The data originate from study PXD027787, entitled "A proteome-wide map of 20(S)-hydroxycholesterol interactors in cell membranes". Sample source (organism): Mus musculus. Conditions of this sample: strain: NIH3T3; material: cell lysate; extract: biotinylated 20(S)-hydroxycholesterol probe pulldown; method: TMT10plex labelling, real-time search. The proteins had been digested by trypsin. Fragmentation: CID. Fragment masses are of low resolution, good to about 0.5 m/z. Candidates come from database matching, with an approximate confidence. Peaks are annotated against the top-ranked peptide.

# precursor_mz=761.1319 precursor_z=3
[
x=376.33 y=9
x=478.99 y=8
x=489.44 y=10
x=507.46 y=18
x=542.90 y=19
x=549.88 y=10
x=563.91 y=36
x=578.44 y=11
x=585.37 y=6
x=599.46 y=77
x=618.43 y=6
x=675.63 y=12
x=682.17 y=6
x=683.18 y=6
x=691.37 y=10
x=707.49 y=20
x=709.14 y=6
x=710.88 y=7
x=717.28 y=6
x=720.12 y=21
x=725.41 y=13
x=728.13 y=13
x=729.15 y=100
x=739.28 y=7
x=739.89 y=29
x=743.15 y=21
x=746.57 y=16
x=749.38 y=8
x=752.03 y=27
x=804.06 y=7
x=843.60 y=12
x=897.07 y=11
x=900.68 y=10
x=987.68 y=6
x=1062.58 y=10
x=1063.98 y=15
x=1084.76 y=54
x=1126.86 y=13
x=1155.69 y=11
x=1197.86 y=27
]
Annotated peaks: 376.33 y1, 478.99 b4^2, 489.44 y2, 507.46 b5^2, 542.90 y9^2, 563.91 b6^2, 578.44 y10^2, 599.46 b7^2, 618.43 y3, 675.63 y4, 691.37 b9^2, 720.12 b10^2, 746.57 y5, 804.06 b12^2, 843.60 y6, 897.07 b14^2, 900.68 y7, 987.68 y8, 1084.76 y9, 1126.86 b6, 1155.69 y10, 1197.86 b7
Peptide: [+229.1629]-K[+229.1629]LQQGIAPSGPAGELK[+229.1629], 99%
Mods: a TMT 6/10/11-plex tag on the N-terminus, a TMT 6/10/11-plex tag on K1 and a TMT 6/10/11-plex tag on K16; Elemental formula: C94[13C]12H180N23[15N]3O28; Theoretical neutral mass: 2280.3774 Da; Precursor mass error: -1.5 ppm; Share of listed intensity explained: 57%; Cleavages seen: 12 of 15; Protein match: Nucleobindin-2 (Nucb2, P81117); Residues: 400-415; Organism: Mus musculus; Measured neutral mass: 2280.374 Da; Order taken from the database: K1-Q4